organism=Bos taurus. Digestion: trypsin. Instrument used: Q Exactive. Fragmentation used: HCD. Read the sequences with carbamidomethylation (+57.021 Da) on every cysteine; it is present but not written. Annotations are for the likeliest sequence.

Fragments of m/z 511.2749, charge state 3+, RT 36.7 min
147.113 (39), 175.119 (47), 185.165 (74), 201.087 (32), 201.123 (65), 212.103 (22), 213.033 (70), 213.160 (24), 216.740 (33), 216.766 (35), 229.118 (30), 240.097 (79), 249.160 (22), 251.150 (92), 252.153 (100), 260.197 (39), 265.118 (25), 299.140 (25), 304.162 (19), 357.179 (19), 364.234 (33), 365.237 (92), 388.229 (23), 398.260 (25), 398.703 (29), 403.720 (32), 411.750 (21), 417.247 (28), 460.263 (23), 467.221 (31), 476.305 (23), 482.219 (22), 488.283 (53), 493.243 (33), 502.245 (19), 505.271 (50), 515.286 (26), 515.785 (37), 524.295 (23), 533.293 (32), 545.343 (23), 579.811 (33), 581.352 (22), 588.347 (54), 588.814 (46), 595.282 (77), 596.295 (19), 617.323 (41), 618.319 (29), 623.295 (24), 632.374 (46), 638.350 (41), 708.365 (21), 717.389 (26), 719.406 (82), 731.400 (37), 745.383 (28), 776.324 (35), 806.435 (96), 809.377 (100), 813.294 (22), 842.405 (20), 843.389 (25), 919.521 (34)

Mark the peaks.
- 147.11: y1 +K
- 545.34: y4 +LER
- 632.37: y5 +S
- 719.41: y6 +S
- 806.44: y7 +S
- 403.72: y7^2
- 919.52: y8 +L
- 460.26: y8^2
- 524.30: y9^2 +Q
- 588.81: y10^2 +E
- 638.35: y11^2 +V
- 515.29: y9-H2O^2
- 515.79: y9-NH3^2
- 579.81: y10-H2O^2
- 240.10: b2-NH3
- 467.22: b4-H2O
- 595.28: b5-H2O
- 708.37: b6-H2O
- 505.27: prec-H2O^3
- 357.18: internal QVE

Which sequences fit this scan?
QQVEQLSSSLERK
Confidence in the match: very high, 99%
Probably mixed in: VGGHAAEYGAEALER (3+, m/z 510.58): y1 175.12, y2 304.16, y3 417.25, y4 488.28, y5 617.32, y7 745.38